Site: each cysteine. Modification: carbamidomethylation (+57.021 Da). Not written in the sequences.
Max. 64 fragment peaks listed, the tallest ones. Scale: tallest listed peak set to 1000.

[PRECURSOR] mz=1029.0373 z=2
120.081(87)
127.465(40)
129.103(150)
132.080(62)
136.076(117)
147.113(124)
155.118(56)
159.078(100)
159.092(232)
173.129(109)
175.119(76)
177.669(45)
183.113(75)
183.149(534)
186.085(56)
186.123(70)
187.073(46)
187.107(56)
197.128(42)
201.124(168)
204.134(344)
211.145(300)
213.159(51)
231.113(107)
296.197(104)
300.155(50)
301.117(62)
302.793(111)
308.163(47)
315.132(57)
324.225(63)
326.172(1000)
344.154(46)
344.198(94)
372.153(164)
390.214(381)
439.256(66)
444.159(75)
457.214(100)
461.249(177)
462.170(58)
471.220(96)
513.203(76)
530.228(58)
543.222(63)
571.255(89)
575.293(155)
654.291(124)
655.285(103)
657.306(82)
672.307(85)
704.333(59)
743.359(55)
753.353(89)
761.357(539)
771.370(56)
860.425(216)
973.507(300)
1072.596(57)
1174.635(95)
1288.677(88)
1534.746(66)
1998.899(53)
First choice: LSLPLDMNTVLVGENAWGK
Confidence in the match: high, 99%
PTMs: none; Chemical formula: C92H149N23O28S; Calculated monoisotopic mass: 2056.0663 Da; Precursor error: -3.0 ppm; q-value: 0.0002; From protein: OLD protein-like TOPRIM domain-containing protein (PMI0685, B4EV78); Location: 17-35; Taxon: Proteus mirabilis; Measured neutral mass: 2056.060 Da; Order taken from the database: L1-S2, L3-V10
Explained peaks: 326.172 [internal PLD], 761.357 [y_7], 390.214 [y_3], 204.134 [y_2], 973.507 [y_9], 159.092 [imm. W], 860.425 [y_8], 461.249 [y_4], 201.124 [b_2], 372.153 [internal GENA], 575.293 [y_5], 129.103 [y_1-H2O], 147.113 [y_1], 173.129 [a_2], 296.197 [b_3-H2O], 457.214 [internal PLDM], 571.255 [internal PLDMN], 672.307 [internal PLDMNT], 183.113 [b_2-H2O], 186.123 [y_2-H2O], 439.256 [internal LPLD], 301.117 [internal GEN], 704.333 [y_6], 315.132 [internal ENA], 187.107 [y_2-NH3]

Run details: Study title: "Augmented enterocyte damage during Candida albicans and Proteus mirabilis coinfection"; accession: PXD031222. The study's record names Candida albicans and Proteus mirabilis HI4320. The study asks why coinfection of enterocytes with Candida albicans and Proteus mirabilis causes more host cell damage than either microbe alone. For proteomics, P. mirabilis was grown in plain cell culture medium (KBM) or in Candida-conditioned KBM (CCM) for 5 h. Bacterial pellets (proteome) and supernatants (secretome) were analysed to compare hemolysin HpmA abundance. Digest: trypsin. Instrument used: Q Exactive HF.